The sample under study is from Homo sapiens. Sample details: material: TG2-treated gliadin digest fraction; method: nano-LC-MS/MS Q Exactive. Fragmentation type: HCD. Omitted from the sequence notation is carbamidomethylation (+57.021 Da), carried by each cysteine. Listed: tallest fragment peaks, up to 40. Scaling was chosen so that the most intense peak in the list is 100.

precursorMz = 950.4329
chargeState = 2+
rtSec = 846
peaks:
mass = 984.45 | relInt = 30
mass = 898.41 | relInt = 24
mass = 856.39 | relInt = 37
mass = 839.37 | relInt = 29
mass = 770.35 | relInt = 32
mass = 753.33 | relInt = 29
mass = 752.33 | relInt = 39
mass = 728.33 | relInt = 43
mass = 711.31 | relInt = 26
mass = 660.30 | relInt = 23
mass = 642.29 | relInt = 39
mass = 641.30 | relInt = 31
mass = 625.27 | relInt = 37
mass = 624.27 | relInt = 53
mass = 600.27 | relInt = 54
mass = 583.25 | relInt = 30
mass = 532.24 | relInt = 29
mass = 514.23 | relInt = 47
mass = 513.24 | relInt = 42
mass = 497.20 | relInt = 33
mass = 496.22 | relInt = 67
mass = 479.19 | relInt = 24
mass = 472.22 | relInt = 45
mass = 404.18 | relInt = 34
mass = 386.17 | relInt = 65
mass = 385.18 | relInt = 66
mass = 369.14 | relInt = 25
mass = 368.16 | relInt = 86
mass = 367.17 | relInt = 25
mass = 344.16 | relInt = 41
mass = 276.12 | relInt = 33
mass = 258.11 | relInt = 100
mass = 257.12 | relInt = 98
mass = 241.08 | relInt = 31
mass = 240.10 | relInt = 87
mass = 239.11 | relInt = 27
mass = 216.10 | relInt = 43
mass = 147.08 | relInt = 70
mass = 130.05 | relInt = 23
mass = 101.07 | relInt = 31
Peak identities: y1 147.08; y2 276.12; y3 404.18; y4 532.24; y5 660.30; b2 216.10; b3 344.16; b4 472.22; b5 600.27; b6 728.33; b7 856.39; b8 984.45; y1-NH3 130.05; y2-H2O 258.11; y3-H2O 386.17; y4-H2O 514.23; b5-NH3 583.25; b6-NH3 711.31; b7-NH3 839.37; internal QQQ 385.18; internal QQQQ 513.24; immonium Q 101.07
Putative peptide: SQQQQQQQQQQQQQ[Deamidated]Q (weak); SQQQQQQQQQQQQ[Deamidated]QQ (very weak); SQQQQQQQQQQQQQQ selected as M+1 (very weak); SQQQQQQQQQQQQQQ[Deamidated] (very weak)